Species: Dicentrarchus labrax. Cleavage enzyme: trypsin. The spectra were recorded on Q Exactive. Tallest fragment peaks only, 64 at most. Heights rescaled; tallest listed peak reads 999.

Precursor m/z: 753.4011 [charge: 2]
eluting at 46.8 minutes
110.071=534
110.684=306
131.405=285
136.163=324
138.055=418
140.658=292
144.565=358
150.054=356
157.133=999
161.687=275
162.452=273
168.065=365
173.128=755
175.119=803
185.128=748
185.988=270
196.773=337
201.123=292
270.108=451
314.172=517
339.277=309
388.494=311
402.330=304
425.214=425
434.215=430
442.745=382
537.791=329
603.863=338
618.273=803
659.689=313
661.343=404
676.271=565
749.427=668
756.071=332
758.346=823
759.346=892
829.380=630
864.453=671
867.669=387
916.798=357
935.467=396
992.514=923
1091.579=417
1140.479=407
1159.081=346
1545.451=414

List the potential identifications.
ALETVQDKEAVFR
Assignment confidence: 99%
Close rivals: none

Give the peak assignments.
175.12 is y1, 749.43 is y6, 864.45 is y7, 992.51 is y8, 1091.58 is y9, 661.34 is y11(2+), 185.13 is b2, 314.17 is b3, 537.79 is y9-17(2+), 157.13 is a2

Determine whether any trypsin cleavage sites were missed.
Uncut after K8; total 1.

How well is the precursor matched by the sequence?
The deviation from the calculated m/z of 753.4016 is -0.6 ppm.

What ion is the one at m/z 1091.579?
Peak at m/z 1091.579, assigned y9: the last 9 residues (VQDKEAVFR), charge 1+.

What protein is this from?
Phospholipase A-2-activating protein (A0A8C4I0E7), residues 736 to 748 (shared; other genes: 4).